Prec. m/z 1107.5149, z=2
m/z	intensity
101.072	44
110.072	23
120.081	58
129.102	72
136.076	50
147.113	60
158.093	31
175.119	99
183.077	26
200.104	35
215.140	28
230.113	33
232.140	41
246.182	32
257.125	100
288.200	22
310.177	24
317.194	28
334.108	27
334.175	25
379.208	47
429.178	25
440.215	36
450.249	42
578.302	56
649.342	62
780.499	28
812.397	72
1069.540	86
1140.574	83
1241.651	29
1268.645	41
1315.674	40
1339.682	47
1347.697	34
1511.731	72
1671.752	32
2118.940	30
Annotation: 101.072 is Imm-Q | 120.081 is Imm-F | 136.076 is Imm-Y | 158.093 is y1-NH3 | 175.119 is y1 | 183.077 is b2-NH3 | 200.104 is b2 | 232.140 is y2 | 257.125 is b3 | 334.108 is internal M[+15.9949]GE | 379.208 is y3 | 450.249 is y4 | 578.302 is y5 | 649.342 is y6 | 812.397 is y7 | 1069.540 is y10 | 1140.574 is y11 | 1268.645 is y12 | 1339.682 is y13 | 1511.731 is y15
Likeliest peptide: AQGIM[+15.9949]GEGDAQAGSIYAQAFGR (confidence 0.99)
Mods: oxidation on M5
Calculated monoisotopic mass: 2213.0171 Da
Explained intensity: 65%
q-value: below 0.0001
Protein match: Protein HflC (L490_2998, A0ABR4RCF8)
Order not shown by the fragments: A1-Q2, I4-E7, G8-D9, G13-I15

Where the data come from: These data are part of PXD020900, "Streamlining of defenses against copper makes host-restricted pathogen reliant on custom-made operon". The sample material stems from Bordetella bronchiseptica. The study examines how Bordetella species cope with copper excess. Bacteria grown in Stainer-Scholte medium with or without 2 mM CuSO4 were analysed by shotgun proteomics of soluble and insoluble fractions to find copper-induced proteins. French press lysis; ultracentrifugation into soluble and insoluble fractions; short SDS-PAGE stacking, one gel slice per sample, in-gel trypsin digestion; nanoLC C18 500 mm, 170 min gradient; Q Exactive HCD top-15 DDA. Enzyme used for proteolysis: trypsin. The instrument was Q Exactive.